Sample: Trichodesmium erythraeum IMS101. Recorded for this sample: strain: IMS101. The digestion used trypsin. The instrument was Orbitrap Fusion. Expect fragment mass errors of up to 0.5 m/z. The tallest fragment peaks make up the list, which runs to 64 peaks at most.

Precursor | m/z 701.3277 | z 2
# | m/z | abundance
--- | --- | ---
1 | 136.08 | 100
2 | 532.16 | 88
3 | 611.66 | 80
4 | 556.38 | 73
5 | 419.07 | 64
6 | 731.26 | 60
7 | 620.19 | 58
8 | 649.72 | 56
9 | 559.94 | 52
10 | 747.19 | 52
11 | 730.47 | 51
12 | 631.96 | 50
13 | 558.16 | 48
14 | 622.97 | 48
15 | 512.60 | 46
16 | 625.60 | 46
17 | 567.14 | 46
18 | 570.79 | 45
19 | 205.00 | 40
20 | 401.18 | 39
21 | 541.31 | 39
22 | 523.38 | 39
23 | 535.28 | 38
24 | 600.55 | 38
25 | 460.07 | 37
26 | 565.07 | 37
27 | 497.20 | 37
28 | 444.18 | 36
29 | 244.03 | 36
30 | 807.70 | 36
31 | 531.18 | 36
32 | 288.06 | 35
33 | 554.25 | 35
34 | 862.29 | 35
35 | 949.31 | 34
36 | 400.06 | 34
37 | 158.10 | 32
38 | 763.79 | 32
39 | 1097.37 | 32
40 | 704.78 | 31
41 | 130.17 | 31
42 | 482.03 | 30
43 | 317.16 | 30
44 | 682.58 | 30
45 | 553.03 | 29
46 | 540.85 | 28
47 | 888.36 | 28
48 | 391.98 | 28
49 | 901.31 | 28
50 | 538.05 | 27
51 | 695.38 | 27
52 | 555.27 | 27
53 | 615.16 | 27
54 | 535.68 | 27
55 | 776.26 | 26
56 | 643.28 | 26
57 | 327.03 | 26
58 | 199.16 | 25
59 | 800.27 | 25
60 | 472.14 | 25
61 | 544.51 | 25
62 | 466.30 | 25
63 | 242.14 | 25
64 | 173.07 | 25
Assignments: {"419.07": "y4", "532.16": "y5", "731.26": "y7", "862.29": "y8", "949.31": "y9", "205.00": "b2", "466.30": "y9-H2O++", "288.06": "b3-H2O", "643.28": "y6-NH3 or a6"}
Ranking: {"M(+15.99)GTFSMAQLGQSK": 0.90}
Modified residues: oxidation on M1
Calculated mass: 1400.6428 Da
Error: -1.4 ppm
Intensity explained: 16%
Cleavages seen: 6 of 12
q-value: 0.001
Protein: magnesium chelatase (Tery_3224, Q10ZI2)
Order taken from the database: M1-G2, T3-F4, A7-Q8, G10-K13